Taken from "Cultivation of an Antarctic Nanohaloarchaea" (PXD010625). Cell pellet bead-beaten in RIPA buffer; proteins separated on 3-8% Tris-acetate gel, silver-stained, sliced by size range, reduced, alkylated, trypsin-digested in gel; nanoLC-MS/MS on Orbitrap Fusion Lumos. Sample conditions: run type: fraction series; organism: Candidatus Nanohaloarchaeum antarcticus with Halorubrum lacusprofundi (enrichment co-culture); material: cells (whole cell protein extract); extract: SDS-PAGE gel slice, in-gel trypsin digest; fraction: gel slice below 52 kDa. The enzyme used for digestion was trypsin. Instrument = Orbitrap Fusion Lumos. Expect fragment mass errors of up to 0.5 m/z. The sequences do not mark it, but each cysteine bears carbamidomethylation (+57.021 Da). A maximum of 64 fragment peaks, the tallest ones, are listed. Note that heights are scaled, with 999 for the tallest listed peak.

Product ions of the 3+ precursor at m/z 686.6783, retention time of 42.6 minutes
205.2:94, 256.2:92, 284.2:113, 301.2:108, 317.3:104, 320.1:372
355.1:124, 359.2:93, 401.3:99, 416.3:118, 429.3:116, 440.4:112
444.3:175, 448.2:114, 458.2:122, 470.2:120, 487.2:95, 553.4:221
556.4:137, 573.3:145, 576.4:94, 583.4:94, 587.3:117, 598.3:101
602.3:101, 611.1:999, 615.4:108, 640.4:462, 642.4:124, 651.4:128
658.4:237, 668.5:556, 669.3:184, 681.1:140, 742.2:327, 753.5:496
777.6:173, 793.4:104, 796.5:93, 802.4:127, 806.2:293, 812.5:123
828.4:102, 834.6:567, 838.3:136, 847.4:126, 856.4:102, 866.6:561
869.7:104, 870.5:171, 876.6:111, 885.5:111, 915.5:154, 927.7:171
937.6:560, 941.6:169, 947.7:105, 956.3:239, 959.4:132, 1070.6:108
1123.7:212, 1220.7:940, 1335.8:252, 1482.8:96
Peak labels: 317.3 -> y3 +AAR; 416.3 -> y4 +V; 553.4 -> y5 +H; 640.4 -> y6 +S; 753.5 -> y7 +L; 866.6 -> y8 +L; 937.6 -> y9 +A; 1123.7 -> y10 +W; 1220.7 -> y11 +P; 611.1 -> y11++; 1335.8 -> y12 +D; 668.5 -> y12++; 1482.8 -> y13 +F; 742.2 -> y13++; 777.6 -> y14++ +A; 806.2 -> y15++ +G; 834.6 -> y16++ +G; 927.7 -> y18++ +DA; 956.3 -> y19++ +G; 205.2 -> b2 +FG; 320.1 -> b3 +D; 448.2 -> b5 +AG; 576.4 -> b7 +GA; 838.3 -> b9 +FD; 487.2 -> b6-H2O
Assignment: FGDAGGAFDPWALLSHVAAR
Confidence: confident
Not ruled out: none in contention
Modifications: none
Chemical formula: C95H136N26O26
Calculated monoisotopic mass: 2057.0119 Da
Precursor error: +0.6 ppm
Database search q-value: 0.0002
Precursor neutral mass: 2057.013 Da